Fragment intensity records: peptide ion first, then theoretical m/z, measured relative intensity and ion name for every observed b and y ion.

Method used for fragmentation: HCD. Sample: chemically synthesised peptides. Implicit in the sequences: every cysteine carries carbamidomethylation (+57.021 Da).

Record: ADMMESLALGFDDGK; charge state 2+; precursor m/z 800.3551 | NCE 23
147.1128[0.015] (y1)
187.0713[0.029] (b2)
204.1343[0.077] (y2)
318.1118[0.312] (b3)
319.1612[0.072] (y3)
434.1881[0.177] (y4)
449.1523[0.115] (b4)
576.2826[0.005] (y11++)
578.1949[0.231] (b5)
581.2566[0.164] (y5)
638.2780[1.000] (y6)
641.8029[0.060] (y12++)
665.2269[0.105] (b6)
707.3231[0.116] (y13++)
751.3621[0.582] (y7)
764.8365[0.008] (y14++)
778.3110[0.196] (b7)
822.3992[0.766] (y8)
849.3481[0.265] (b8)
935.4833[0.237] (y9)
962.4322[0.224] (b9)
1019.4536[0.062] (b10)
1022.5153[0.509] (y10)
1151.5579[0.378] (y11)
1166.5221[0.027] (b11)
1281.5490[0.012] (b12)
1282.5984[0.142] (y12)
1396.5759[0.013] (b13)
1413.6389[0.020] (y13)
1453.5974[0.003] (b14)

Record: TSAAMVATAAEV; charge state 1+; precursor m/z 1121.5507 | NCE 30
331.1612[0.655] (b4)
462.2017[0.848] (b5)
561.2701[1.000] (b6)
632.3073[0.691] (b7)
804.3920[0.358] (b9)

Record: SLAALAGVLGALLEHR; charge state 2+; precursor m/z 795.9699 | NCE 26
175.1190[0.068] (y1)
201.1234[0.060] (b2)
272.1605[0.165] (b3)
312.1779[0.120] (y2)
343.1976[0.301] (b4)
441.2205[0.102] (y3)
456.2816[0.201] (b5)
504.3035[0.009] (y9++)
527.3188[0.160] (b6)
532.8142[0.015] (y10++)
554.3045[0.142] (y4)
568.3328[0.064] (y11++)
584.3402[0.124] (b7)
624.8748[0.104] (y12++)
660.3933[0.120] (y13++)
667.3886[0.111] (y5)
683.4086[0.271] (b8)
695.9119[0.144] (y14++)
738.4257[0.138] (y6)
752.4539[0.013] (y15++)
795.4471[1.000] (y7)
853.5142[0.054] (b10)
908.5312[0.718] (y8)
924.5513[0.064] (b11)
1007.5997[0.173] (y9)
1037.6354[0.048] (b12)
1064.6211[0.851] (y10)
1135.6582[0.588] (y11)
1150.7194[0.013] (b13)
1248.7423[0.151] (y12)
1319.7794[0.050] (y13)
1390.8165[0.016] (y14)
1416.8209[0.009] (b15)

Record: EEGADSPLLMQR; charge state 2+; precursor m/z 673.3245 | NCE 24
175.1190[0.088] (y1)
259.0925[0.174] (b2)
303.1775[0.216] (y2)
316.1139[0.059] (b3)
379.2231[0.094] (y6++)
387.1510[0.061] (b4)
422.7391[0.059] (y7++)
434.2180[0.469] (y3)
480.2526[0.007] (y8++)
502.1780[0.051] (b5)
544.2819[0.078] (y10++)
547.3021[0.272] (y4)
589.2100[0.079] (b6)
608.8032[0.028] (y11++)
660.3862[0.065] (y5)
686.2628[0.006] (b7)
757.4389[1.000] (y6)
799.3469[0.024] (b8)
844.4709[0.509] (y7)
912.4309[0.063] (b9)
959.4979[0.488] (y8)
1030.5350[0.064] (y9)
1043.4714[0.027] (b10)
1087.5564[0.394] (y10)
1216.5990[0.005] (y11)

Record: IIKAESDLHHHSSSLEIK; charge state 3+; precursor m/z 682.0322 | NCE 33
147.1128[0.542] (y1)
227.1754[0.162] (b2)
260.1969[0.401] (y2)
450.7429[0.121] (y8++)
519.2723[0.311] (y9++)
644.3439[0.269] (y11++)
745.3734[0.161] (y13++)
763.4196[0.347] (y7)
809.8947[0.280] (y14++)
845.4132[0.735] (y15++)
892.9500[0.286] (b16++)
900.4785[0.492] (y8)
909.4607[1.000] (y16++)
1037.5375[0.303] (y9)

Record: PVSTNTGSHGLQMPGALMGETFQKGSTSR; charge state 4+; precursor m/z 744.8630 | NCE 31
175.1190[0.261] (y1)
197.1284[1.000] (b2)
262.1510[0.321] (y2)
284.1605[0.218] (b3)
382.2065[0.104] (y7++)
441.2092[0.122] (b9++)
450.2307[0.075] (y4)
455.7407[0.082] (y8++)
469.7200[0.420] (b10++)
506.2645[0.225] (y9++)
507.2521[0.750] (y5)
526.2620[0.277] (b11++)
556.2787[0.342] (y16+++)
590.2913[0.541] (b12++)
599.2966[0.308] (y11++)
600.2988[0.167] (b6)
635.3471[0.315] (y6)
655.8115[0.191] (b13++)
657.3203[0.120] (b7)
664.8168[0.240] (y12++)
721.3588[0.246] (y13++)
763.4057[0.292] (y7)
768.3672[0.153] (b16++)
785.3881[0.277] (y15++)
824.9092[0.271] (b17++)
833.9145[0.997] (y16++)
898.4305[0.240] (y26+++)
899.4348[0.568] (y17++)
910.4741[0.297] (y8)
927.4412[0.585] (y27+++)
983.4615[0.351] (b20++)
1011.5218[0.366] (y9)
1051.5167[0.173] (b11)
1140.5643[0.172] (y10)
1197.5858[0.622] (y11)
1328.6263[0.260] (y12)

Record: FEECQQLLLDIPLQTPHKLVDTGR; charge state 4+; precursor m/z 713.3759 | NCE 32
175.1190[0.135] (y1)
277.1183[0.049] (b2)
333.1881[0.137] (y3)
463.2643[0.036] (y8++)
487.9439[0.104] (y13+++)
547.2834[0.040] (y5)
660.3675[0.180] (y6)
682.8859[0.097] (y12++)
731.4122[1.000] (y13++)
787.9543[0.097] (y14++)
788.4625[0.127] (y7)
822.3087[0.118] (b6)
845.4678[0.119] (y15++)
902.0098[0.096] (y16++)
935.3928[0.138] (b7)
958.5518[0.033] (y17++)
1022.5742[0.147] (y9)
1048.4768[0.061] (b8)
1123.6218[0.045] (y10)
1461.8173[0.038] (y13)

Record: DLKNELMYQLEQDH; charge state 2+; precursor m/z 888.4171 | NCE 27
156.0768[1.000] (y1)
271.1037[0.209] (y2)
399.1623[0.183] (y3)
528.2049[0.183] (y4)
600.2988[0.204] (b5)
641.2889[0.299] (y5)
713.3828[0.204] (b6)
769.3475[0.198] (y6)
774.3616[0.641] (y12++)
830.9036[0.451] (y13++)
844.4233[0.185] (b7)
932.4108[0.564] (y7)
1063.4513[0.563] (y8)
1176.5354[0.222] (y9)
1419.6208[0.249] (y11)